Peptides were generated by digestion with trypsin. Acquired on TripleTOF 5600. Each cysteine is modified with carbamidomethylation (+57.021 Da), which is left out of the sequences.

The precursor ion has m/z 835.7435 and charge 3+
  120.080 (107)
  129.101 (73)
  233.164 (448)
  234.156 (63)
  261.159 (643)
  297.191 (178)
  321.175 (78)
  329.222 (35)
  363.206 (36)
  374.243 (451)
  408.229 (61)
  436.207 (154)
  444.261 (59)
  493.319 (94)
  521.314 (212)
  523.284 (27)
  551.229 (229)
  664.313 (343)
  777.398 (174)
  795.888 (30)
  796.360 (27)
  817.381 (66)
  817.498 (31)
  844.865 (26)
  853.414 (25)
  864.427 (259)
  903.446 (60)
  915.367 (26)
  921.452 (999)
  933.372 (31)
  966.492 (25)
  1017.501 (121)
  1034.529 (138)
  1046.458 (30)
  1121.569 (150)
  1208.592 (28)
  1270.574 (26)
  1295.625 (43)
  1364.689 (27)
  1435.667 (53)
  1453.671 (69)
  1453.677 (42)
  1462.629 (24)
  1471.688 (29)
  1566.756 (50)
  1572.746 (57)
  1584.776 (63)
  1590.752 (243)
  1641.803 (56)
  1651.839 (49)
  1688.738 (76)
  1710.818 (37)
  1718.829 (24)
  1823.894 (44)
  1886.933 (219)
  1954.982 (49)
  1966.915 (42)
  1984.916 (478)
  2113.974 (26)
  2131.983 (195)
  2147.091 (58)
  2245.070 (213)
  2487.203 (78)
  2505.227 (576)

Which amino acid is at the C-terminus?
K, that is, lysine.

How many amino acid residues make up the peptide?
Length: 23 residues.

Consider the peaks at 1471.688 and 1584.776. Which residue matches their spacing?
gap=113.088; residue=leucine or isoleucine (L/I); residue mass=113.084

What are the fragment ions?
y3+ +SSK (321.18); y4+ +D (436.21); y5+ +D (551.23); y6+ +L (664.31); y7+ +L (777.40); y8+ +S (864.43); y9+ +G (921.45); y10+ +L (1034.53); y11+ +S (1121.57); y12+ +S (1208.59); y13+ +S (1295.63); y14+ +S[+79.9663] (1462.63); y16+ +PE (1688.74); y16++ (844.87); y19+ +PAK (1984.92); y20+ +F (2131.98); y21+ +L (2245.07); b2+ +LF (261.16); b3+ +L (374.24); b4+ +F (521.31); b7+ +PAK (817.50); b13+ (1471.69); b14+ +L (1584.78); b15+ +G (1641.80); b18+ +SLL (1954.98); y1-H2O+ (129.10); y9-H2O+ (903.45); y10-NH3+ (1017.50); y16-H3PO4+ (1590.75); y16-H3PO4++ (795.89); y17-H3PO4+ (1718.83); y19-H3PO4+ (1886.93); y19-H2O+ (1966.92); y20-H2O+ (2113.97); y21-H3PO4+ (2147.09); b13-H2O+ (1453.68); b14-H2O+ (1566.76); b16-H2O+ (1710.82); b17-H2O+ (1823.89); a2+ (233.16); a4+ (493.32); precursor+ (2505.23); internal PAK (297.19); internal FLF (408.23); internal FPAK (444.26); internal PAKPE (523.28); immonium F (120.08)

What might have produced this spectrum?
LFLFPAKPES[+79.9663]SSSLGSLLDDSSK [very likely]; or LFLFPAKPESS[+79.9663]SSLGSLLDDSSK [long shot]

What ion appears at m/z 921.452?
m/z 921.452 is due to y9+, that is, the last 9 residues (GSLLDDSSK), charge 1+.

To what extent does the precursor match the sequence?
The calculated m/z comes out at 835.7435, for an error of 0.0 ppm.

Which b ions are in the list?
b2, b3, b4, b7, b13, b14, b15 and b18.